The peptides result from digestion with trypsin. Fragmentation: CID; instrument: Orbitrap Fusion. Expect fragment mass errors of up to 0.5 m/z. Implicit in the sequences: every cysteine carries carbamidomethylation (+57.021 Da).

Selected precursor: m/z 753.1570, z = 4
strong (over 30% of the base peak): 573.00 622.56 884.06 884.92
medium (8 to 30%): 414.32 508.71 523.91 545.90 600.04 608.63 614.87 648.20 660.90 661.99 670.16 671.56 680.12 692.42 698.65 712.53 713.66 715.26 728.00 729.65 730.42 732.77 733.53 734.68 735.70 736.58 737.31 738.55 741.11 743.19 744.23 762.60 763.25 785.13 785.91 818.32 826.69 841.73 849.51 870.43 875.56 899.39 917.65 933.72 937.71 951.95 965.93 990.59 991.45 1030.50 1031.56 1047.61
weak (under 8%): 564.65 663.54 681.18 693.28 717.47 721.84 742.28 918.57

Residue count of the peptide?
The peptide has 27 residues.

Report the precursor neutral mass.
A neutral mass of 3008.599 Da follows from (m/z − 1.00728) × 4.

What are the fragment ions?
573.00 is b10++, 622.56 is b11++, 680.12 is b12++, 744.23 is b13++, 762.60 is y14++, 818.32 is b7, 826.69 is y15++, 870.43 is y8, 884.06 is y16++, 917.65 is b8, 918.57 is b8 isotope, 933.72 is y17++, 990.59 is y18++, 1030.50 is b9, 1031.56 is b9 isotope

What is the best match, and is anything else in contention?
ISNLKDFVLNVDQPEVSLQHATDSALR
How sure: near certain

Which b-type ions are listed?
b7, b8, b9, b10, b11, b12 and b13.

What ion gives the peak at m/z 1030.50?
Assignment for m/z 1030.50: b9, i.e. the first 9 residues (ISNLKDFVL), charge 1+.

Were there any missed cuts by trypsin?
1 in total, after K5.